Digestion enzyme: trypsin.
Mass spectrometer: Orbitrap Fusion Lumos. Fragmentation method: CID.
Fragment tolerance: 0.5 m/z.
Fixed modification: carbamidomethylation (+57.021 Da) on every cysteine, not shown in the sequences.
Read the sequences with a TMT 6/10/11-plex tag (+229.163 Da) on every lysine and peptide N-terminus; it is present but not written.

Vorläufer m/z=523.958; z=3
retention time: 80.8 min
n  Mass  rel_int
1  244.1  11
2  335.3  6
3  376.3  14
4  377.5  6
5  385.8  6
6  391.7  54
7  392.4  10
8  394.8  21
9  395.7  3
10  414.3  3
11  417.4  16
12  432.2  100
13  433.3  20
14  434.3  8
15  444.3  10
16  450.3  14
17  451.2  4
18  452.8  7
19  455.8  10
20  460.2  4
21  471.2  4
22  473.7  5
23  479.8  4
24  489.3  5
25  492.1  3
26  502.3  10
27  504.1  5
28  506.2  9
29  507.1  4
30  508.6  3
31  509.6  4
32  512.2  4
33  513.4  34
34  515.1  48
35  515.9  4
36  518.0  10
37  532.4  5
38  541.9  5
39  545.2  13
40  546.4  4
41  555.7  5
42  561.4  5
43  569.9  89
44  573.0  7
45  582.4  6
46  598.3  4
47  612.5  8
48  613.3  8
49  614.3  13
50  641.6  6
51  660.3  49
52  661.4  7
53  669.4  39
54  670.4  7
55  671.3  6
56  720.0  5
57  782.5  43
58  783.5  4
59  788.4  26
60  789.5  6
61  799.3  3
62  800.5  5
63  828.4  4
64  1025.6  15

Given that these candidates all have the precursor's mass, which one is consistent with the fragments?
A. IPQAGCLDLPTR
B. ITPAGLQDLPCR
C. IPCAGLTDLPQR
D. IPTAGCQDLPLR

Best fit: B
Matched ions (b and y): 2 for A, 15 for B, 4 for C and 7 for D.

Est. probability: 99%
Fragment assignments:
432.2 → y3
545.2 → y4
660.3 → y5
788.4 → y6
394.8 → y6(2+)
479.8 → y8(2+)
515.1 → y9(2+)
614.3 → y11(2+)
444.3 → b2
612.5 → b4
669.4 → b5
782.5 → b6
391.7 → b6(2+)
455.8 → b7(2+)
1025.6 → b8
569.9 → b9(2+)
513.4 → a3 or b8(2+)
518.0 → p-18(3+)
433.3 → y3 M+1
546.4 → y4 M+1
661.4 → y5 M+1
670.4 → b5 M+1
783.5 → b6 M+1
789.5 → y6 M+1